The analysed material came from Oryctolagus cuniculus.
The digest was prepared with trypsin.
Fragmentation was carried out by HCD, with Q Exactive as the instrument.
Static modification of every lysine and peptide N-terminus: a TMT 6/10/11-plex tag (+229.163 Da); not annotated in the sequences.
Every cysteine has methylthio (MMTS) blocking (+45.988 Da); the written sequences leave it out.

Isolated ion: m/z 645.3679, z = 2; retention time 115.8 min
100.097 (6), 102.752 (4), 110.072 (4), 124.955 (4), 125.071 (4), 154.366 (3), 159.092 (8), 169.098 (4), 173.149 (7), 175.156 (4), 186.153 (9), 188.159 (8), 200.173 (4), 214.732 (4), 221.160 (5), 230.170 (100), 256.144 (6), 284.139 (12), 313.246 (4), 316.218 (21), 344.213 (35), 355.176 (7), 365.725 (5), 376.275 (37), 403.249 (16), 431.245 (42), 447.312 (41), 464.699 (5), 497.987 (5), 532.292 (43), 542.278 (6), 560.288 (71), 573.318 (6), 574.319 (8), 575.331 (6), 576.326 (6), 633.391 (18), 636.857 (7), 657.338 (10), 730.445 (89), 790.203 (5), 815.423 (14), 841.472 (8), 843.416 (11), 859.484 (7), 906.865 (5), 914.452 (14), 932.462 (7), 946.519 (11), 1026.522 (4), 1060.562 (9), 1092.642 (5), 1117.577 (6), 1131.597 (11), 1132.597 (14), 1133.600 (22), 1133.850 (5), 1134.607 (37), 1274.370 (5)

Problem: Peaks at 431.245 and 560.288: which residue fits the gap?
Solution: A gap of 129.043 fits glutamate (E), residue mass 129.043.

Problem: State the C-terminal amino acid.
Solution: Lysine, written K.

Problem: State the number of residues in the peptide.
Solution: Residues: 7.

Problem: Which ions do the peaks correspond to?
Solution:
mz,ion
376.275,y1
447.312,y2
633.391,y3
730.445,y4
365.725,y4^2+
859.484,y5
946.519,y6
344.213,b1
431.245,b2
560.288,b3
657.338,b4
843.416,b5
914.452,b6
841.472,y5-H2O
542.278,b3-H2O
316.218,a1
403.249,a2
532.292,a3
815.423,a5
636.857,precursor-NH3^2+
256.144,internal-PW-CO
284.139,internal-PW
355.176,internal-PWA
159.092,imm(W)
230.170,cleaved tag

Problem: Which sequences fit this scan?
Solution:
1) NSEPWAK: secure, 99%

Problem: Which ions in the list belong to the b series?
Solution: b1, b2, b3, b4, b5 and b6.